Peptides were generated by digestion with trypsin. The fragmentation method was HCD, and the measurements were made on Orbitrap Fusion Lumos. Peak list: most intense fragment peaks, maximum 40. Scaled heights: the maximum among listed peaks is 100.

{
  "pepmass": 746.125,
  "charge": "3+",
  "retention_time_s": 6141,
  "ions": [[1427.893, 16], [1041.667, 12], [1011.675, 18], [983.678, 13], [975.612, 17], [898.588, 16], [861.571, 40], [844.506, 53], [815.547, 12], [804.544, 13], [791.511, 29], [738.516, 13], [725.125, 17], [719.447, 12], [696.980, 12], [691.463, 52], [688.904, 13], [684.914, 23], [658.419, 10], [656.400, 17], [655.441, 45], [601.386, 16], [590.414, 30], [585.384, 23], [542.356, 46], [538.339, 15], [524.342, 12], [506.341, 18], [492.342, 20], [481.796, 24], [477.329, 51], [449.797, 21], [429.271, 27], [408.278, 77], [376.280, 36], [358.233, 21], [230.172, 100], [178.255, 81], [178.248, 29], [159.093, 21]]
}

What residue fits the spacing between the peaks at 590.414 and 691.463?
Here the gap is 101.049, a match for threonine (T) with its residue mass of 101.048.

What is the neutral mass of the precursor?
2235.353 Da, obtained as 3 × (m/z − 1.00728).

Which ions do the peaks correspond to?
376.280 [y1]; 477.329 [y2]; 590.414 [y3]; 691.463 [y4]; 804.544 [y5]; 861.571 [y6]; 975.612 [y7]; 815.547 [b3]; 408.278 [b3^2]; 481.796 [b4^2]; 538.339 [b5^2]; 898.588 [b4-CH4SO]; 1011.675 [b5-CH4SO]; 159.093 [immonium W]; 230.172 [whole tag]

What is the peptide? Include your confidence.
[TMT6plex]-K[TMT6plex]IDM[Oxidation]IWNGLTITK[TMT6plex] (confidence 0.99)

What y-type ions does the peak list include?
y1, y2, y3, y4, y5, y6 and y7.